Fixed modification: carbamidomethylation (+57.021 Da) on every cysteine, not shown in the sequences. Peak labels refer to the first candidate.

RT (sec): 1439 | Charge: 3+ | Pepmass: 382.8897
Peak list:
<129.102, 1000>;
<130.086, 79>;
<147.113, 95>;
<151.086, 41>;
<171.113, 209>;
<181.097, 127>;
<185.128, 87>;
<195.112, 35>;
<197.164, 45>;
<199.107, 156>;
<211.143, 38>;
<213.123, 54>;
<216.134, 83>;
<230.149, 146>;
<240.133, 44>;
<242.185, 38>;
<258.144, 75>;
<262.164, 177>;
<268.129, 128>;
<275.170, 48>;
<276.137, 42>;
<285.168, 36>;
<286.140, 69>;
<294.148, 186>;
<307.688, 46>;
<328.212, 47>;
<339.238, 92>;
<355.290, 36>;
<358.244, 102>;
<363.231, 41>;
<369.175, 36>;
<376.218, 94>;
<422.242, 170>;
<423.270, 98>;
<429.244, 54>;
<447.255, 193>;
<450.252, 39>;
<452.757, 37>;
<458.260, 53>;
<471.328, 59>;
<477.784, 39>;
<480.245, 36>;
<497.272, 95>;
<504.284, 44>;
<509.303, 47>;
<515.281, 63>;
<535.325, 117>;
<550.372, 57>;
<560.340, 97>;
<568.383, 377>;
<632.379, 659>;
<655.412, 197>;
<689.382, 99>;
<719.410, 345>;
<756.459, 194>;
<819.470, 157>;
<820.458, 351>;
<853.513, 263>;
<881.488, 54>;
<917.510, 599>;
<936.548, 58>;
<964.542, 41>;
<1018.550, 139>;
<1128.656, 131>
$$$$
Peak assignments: 129.102: y1-H2O | 130.086: y1-NH3 | 147.113: y1 | 171.113: internal TP-CO | 181.097: internal TP-H2O | 199.107: internal TP | 211.143: internal PL | 213.123: b2-NH3 | 230.149: b2 | 242.185: internal LK | 258.144: b5^2+ | 268.129: internal PTS-H2O | 276.137: y2-H2O | 286.140: internal PTS | 294.148: y2 | 339.238: internal PLK | 358.244: y3-CH4SO | 422.242: y3 | 450.252: y8-H2O^2+ | 471.328: y4-CH4SO | 497.272: b5-H2O | 515.281: b5 | 535.325: y4 | 568.383: y5-CH4SO | 632.379: y5 | 655.412: y6-CH4SO | 719.410: y6 | 756.459: y7-CH4SO | 820.458: y7 | 853.513: b8 | 917.510: y8 | 936.548: b9-CH4SO | 1018.550: y9
Candidate: KTPTSPLKM[+15.9949]K (99%)
Calculated monoisotopic mass: 1145.6478 Da; Error: -0.5 ppm; Explained intensity: 75%; Bonds covered: 9 of 9; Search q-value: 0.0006; Protein: SWI/SNF-related matrix-associated actin-dependent regulator of chromatin subfamily A member 5 (SMARCA5, O60264); Residues: 112-121; Neutral mass: 1145.647 Da; Order not fixed by the main ion series: none

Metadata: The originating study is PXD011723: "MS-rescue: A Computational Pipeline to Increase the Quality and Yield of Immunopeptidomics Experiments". Origin (species): Homo sapiens. Detergent lysis, W6/32 anti-HLA class I immunoprecipitation, acid elution, reversed-phase prefractionation pooled into two fractions (odd/even), nano-UPLC-MS/MS on Orbitrap Fusion Lumos, unspecific cleavage, label-free. A protease was not used on the sample before the peptides were measured. Spectrometer: Orbitrap Fusion Lumos.